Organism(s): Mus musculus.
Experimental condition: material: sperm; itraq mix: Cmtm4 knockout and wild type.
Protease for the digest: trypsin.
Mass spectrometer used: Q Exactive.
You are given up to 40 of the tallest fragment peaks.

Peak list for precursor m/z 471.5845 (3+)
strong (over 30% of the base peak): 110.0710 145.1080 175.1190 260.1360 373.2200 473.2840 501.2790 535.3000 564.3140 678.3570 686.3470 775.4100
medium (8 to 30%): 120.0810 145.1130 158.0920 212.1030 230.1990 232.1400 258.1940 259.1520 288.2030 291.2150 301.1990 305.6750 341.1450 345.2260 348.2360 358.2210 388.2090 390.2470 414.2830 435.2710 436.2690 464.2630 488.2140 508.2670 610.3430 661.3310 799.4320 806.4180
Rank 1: (itraq4)-DLQHPNEFIR
ID confidence: firm, 99%
Mods: an iTRAQ 4-plex tag on the N-terminus
Formula: C60[13C]3H97N18[15N]O18
Monoisotopic mass: 1411.7330 Da
Error: -0.9 ppm
Explained intensity: 65%
Cleavages seen: 9 of 9
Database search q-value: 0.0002
Protein match: Coatomer subunit beta (Copb1, Q9JIF7)
Observed mass: 1411.732 Da
Order not fixed by the main ion series: none
Assigned peaks: imm(H) (110.0710), imm(F) (120.0810), intact tag (145.1080), y1-NH3 (158.0920), y1 (175.1190), int PN (212.1030), a1 (232.1400), b1 (260.1360), y2 (288.2030), int PNE (341.1450), a2 (345.2260), b2 (373.2200), y6++ (388.2090), y3 (435.2710), a3 (473.2840), int PNEF (488.2140), b3 (501.2790), y4 (564.3140), y5-NH3 (661.3310), y5 (678.3570), y6 (775.4100)